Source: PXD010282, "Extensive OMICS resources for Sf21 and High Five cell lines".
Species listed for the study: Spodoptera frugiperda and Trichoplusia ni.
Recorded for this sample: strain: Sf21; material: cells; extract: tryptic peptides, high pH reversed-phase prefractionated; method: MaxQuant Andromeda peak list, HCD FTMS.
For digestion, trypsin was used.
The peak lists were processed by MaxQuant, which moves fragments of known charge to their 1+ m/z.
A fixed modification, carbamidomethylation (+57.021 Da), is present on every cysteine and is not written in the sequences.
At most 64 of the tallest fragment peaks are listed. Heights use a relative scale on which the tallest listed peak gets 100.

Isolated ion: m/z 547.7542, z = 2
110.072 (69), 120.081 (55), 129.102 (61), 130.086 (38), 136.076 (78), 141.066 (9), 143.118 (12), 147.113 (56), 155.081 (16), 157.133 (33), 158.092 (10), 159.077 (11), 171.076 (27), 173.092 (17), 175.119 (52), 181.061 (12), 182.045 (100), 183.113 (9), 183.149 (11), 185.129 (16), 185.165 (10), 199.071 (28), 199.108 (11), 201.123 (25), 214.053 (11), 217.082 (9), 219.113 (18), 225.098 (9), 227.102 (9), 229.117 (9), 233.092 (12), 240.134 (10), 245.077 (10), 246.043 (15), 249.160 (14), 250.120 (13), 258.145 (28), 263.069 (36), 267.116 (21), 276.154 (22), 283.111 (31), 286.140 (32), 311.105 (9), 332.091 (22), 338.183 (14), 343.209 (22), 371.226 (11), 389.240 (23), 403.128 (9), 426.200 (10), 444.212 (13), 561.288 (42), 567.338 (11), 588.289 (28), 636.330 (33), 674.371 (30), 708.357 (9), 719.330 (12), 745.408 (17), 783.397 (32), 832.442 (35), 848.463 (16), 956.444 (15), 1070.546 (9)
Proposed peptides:
  DM[+15.9949]SAIGDIEK	confident, 99%
Mods: oxidation on M2; Elemental formula: C44H75N11O19S; Mass error: -2.1 ppm; Bonds covered: 7 of 9; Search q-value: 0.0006; Measured neutral mass: 1093.494 Da; Stretches of unproven order: D1-M2, G6-D7
Peak annotations: 129.102 is y1-H2O; 147.113 is y1; 561.288 is y5; 130.086 is y1-NH3; 263.069 is b2; 832.442 is y8; 286.140 is int(IGD); 674.371 is y6; 258.145 is y2-H2O; 199.071 is b2-CH4SO; 389.240 is y3; 276.154 is y2; 332.091 is b3-H2O; 745.408 is y7; 371.226 is y3-H2O; 403.128 is b4-H2O